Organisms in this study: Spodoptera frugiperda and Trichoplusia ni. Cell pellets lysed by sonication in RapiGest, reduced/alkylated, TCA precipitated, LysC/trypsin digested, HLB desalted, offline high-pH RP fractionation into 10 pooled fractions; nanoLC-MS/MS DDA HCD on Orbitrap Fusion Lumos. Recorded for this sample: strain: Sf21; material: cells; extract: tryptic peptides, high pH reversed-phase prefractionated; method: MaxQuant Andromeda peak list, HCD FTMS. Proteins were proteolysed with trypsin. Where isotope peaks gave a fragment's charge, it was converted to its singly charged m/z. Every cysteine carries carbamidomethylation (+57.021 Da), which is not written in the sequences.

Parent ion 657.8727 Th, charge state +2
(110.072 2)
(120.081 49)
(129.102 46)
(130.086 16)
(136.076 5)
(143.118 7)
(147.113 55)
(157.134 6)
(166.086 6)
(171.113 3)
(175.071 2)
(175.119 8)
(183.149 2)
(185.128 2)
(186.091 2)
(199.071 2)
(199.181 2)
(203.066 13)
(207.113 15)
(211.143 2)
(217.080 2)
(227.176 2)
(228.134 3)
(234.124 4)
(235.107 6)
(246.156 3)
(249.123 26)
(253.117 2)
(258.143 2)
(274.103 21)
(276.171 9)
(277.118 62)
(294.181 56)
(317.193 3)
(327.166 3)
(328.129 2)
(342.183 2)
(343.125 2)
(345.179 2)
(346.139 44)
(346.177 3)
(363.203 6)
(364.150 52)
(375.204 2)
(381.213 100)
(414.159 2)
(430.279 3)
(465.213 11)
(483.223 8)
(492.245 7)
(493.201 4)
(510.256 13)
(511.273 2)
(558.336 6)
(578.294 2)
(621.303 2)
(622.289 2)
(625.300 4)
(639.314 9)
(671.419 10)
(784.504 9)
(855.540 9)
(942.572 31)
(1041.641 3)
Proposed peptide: SDAVSALLQLAAR, 90%
Modifications: none | Formula: C56H99N17O19 | Theoretical neutral mass: 1313.7303 Da | Matched intensity: 15% | Backbone bonds with an ion: 11 of 12 | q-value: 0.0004 | Observed mass: 1313.731 Da | Stretches of unproven order: S1-D2
What each peak is:
| m/z | ion |
|---|---|
| 175.119 | y1 |
| 246.156 | y2 |
| 317.193 | y3 |
| 430.279 | y4 |
| 558.336 | y5 |
| 671.419 | y6 |
| 784.504 | y7 |
| 855.540 | y8 |
| 942.572 | y9 |
| 1041.641 | y10 |
| 203.066 | b2 |
| 274.103 | b3 |
| 175.071 | a2 |